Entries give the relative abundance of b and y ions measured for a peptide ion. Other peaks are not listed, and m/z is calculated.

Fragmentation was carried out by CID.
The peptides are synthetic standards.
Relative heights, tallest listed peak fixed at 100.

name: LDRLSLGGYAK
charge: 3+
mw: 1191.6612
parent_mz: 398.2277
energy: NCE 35
ms2:
- [147.113, 1.4, "y1"]
- [191.110, 0.7, "y3²⁺"]
- [193.113, 1.2, "b3²⁺"]
- [218.150, 2.5, "y2"]
- [219.621, 2.1, "y4²⁺"]
- [229.118, 2.0, "b2"]
- [248.132, 15.5, "y5²⁺"]
- [249.655, 1.7, "b4²⁺"]
- [293.171, 8.1, "b5²⁺"]
- [304.674, 17.4, "y6²⁺"]
- [348.190, 2.2, "y7²⁺"]
- [349.713, 14.5, "b6²⁺"]
- [378.224, 5.0, "b7²⁺"]
- [381.213, 7.9, "y3"]
- [385.219, 3.7, "b3"]
- [404.732, 0.1, "y8²⁺"]
- [406.735, 0.2, "b8²⁺"]
- [438.235, 20.0, "y4"]
- [482.782, 10.8, "y9²⁺"]
- [488.267, 1.0, "b9²⁺"]
- [495.256, 100.0, "y5"]
- [498.303, 6.3, "b4"]
- [523.785, 0.7, "b10²⁺"]
- [540.296, 30.6, "y10²⁺"]
- [585.336, 33.6, "b5"]
- [608.340, 11.9, "y6"]
- [695.372, 1.8, "y7"]
- [698.420, 9.5, "b6"]
- [755.441, 0.9, "b7"]
- [808.456, 0.1, "y8"]
- [812.462, 0.3, "b8"]
- [975.526, 0.1, "b9"]

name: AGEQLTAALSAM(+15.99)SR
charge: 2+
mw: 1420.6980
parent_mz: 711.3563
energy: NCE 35
ms2:
- [258.108, 4.0, "b3"]
- [262.151, 3.2, "y2"]
- [376.192, 0.3, "y7²⁺"]
- [386.167, 4.7, "b4"]
- [409.186, 14.1, "y3"]
- [462.234, 0.6, "y9²⁺"]
- [480.223, 33.8, "y4"]
- [499.251, 17.6, "b5"]
- [567.255, 100.0, "y5"]
- [600.299, 13.1, "b6"]
- [647.327, 5.0, "y12²⁺"]
- [671.336, 25.7, "b7"]
- [680.340, 60.9, "y6"]
- [742.373, 23.4, "b8"]
- [751.377, 68.9, "y7"]
- [822.414, 43.7, "y8"]
- [855.457, 49.2, "b9"]
- [923.461, 65.3, "y9"]
- [942.489, 18.1, "b10"]
- [1013.526, 3.8, "b11"]
- [1036.546, 14.2, "y10"]
- [1160.562, 5.8, "b12"]
- [1164.604, 1.3, "y11"]
- [1247.594, 1.6, "b13"]

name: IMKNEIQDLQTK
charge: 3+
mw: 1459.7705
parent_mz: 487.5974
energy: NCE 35
ms2:
- [147.113, 0.6, "y1"]
- [187.117, 0.3, "b3²⁺"]
- [244.138, 1.9, "b4²⁺"]
- [245.132, 10.9, "b2"]
- [245.155, 10.9, "y4²⁺"]
- [248.160, 4.4, "y2"]
- [302.669, 0.7, "y5²⁺"]
- [308.660, 1.9, "b5²⁺"]
- [365.202, 24.2, "b6²⁺"]
- [366.698, 8.3, "y6²⁺"]
- [373.227, 2.5, "b3"]
- [376.219, 2.9, "y3"]
- [423.240, 4.1, "y7²⁺"]
- [429.231, 15.9, "b7²⁺"]
- [486.745, 0.1, "b8²⁺"]
- [487.270, 0.1, "b4"]
- [489.303, 0.5, "y4"]
- [543.287, 1.6, "b9²⁺"]
- [544.783, 0.9, "y9²⁺"]
- [604.330, 37.0, "y5"]
- [608.830, 99.7, "y10²⁺"]
- [616.312, 15.6, "b5"]
- [657.840, 2.7, "b11²⁺"]
- [674.350, 100.0, "y11²⁺"]
- [729.396, 11.0, "b6"]
- [732.389, 54.3, "y6"]
- [845.473, 1.0, "y7"]
- [857.455, 0.6, "b7"]
- [972.482, 0.5, "b8"]
- [974.515, 0.3, "y8"]
- [1085.566, 0.2, "b9"]
- [1088.558, 1.7, "y9"]
- [1213.625, 0.1, "b10"]
- [1216.653, 0.1, "y10"]

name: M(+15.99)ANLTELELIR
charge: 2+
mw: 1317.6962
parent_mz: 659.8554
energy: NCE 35
ms2:
- [219.080, 16.5, "b2"]
- [288.203, 11.9, "y2"]
- [322.211, 0.1, "y5²⁺"]
- [333.123, 18.0, "b3"]
- [401.287, 25.6, "y3"]
- [437.256, 0.6, "y7²⁺"]
- [446.207, 34.4, "b4"]
- [493.798, 0.5, "y8²⁺"]
- [530.330, 38.2, "y4"]
- [547.254, 10.5, "b5"]
- [550.819, 2.8, "y9²⁺"]
- [586.338, 2.5, "y10²⁺"]
- [643.414, 55.9, "y5"]
- [676.297, 5.4, "b6"]
- [772.456, 52.4, "y6"]
- [789.381, 6.9, "b7"]
- [873.504, 100.0, "y7"]
- [918.424, 8.4, "b8"]
- [986.588, 39.2, "y8"]
- [1031.508, 8.7, "b9"]
- [1100.631, 34.7, "y9"]
- [1144.592, 13.6, "b10"]
- [1171.668, 3.0, "y10"]

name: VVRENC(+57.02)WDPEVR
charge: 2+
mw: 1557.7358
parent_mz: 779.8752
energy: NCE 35
ms2:
- [274.187, 13.8, "y2"]
- [355.245, 0.3, "b3"]
- [401.198, 0.1, "y6²⁺"]
- [403.230, 0.2, "y3"]
- [472.724, 0.1, "b7²⁺"]
- [481.213, 0.1, "y7²⁺"]
- [484.288, 0.7, "b4"]
- [500.283, 63.5, "y4"]
- [530.237, 0.2, "b8²⁺"]
- [598.331, 0.6, "b5"]
- [602.756, 0.1, "y9²⁺"]
- [615.310, 0.8, "y5"]
- [643.285, 0.2, "b10²⁺"]
- [680.807, 0.4, "y10²⁺"]
- [692.819, 0.3, "b11²⁺"]
- [730.341, 0.2, "y11²⁺"]
- [758.361, 1.0, "b6"]
- [801.389, 0.4, "y6"]
- [944.441, 0.9, "b7"]
- [961.420, 0.9, "y7"]
- [1059.468, 100.0, "b8"]
- [1075.463, 0.9, "y8"]
- [1204.505, 0.9, "y9"]
- [1285.563, 7.8, "b10"]
- [1360.606, 0.1, "y10"]
- [1384.631, 1.6, "b11"]

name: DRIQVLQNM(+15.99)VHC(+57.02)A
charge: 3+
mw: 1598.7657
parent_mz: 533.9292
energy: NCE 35
ms2:
- [193.113, 0.2, "b3²⁺"]
- [194.076, 0.1, "y3²⁺"]
- [250.086, 4.6, "y2"]
- [257.143, 2.9, "b4²⁺"]
- [272.135, 2.7, "b2"]
- [306.677, 15.6, "b5²⁺"]
- [317.128, 2.9, "y5²⁺"]
- [363.219, 66.0, "b6²⁺"]
- [374.149, 19.4, "y6²⁺"]
- [385.219, 4.5, "b3"]
- [387.145, 44.4, "y3"]
- [427.248, 63.7, "b7²⁺"]
- [438.179, 37.6, "y7²⁺"]
- [484.270, 22.1, "b8²⁺"]
- [486.213, 53.8, "y4"]
- [494.721, 28.4, "y8²⁺"]
- [513.278, 40.1, "b4"]
- [544.255, 13.2, "y9²⁺"]
- [557.787, 65.7, "b9²⁺"]
- [607.322, 65.3, "b10²⁺"]
- [608.284, 10.0, "y10²⁺"]
- [612.346, 100.0, "b5"]
- [633.248, 18.2, "y5"]
- [664.826, 3.8, "y11²⁺"]
- [675.851, 12.1, "b11²⁺"]
- [725.430, 35.5, "b6"]
- [747.291, 78.5, "y6"]
- [755.866, 14.3, "b12²⁺"]
- [853.489, 12.6, "b7"]
- [875.350, 58.3, "y7"]
- [967.532, 2.3, "b8"]
- [988.434, 5.4, "y8"]
- [1087.502, 0.5, "y9"]
- [1114.567, 0.2, "b9"]
- [1213.636, 0.1, "b10"]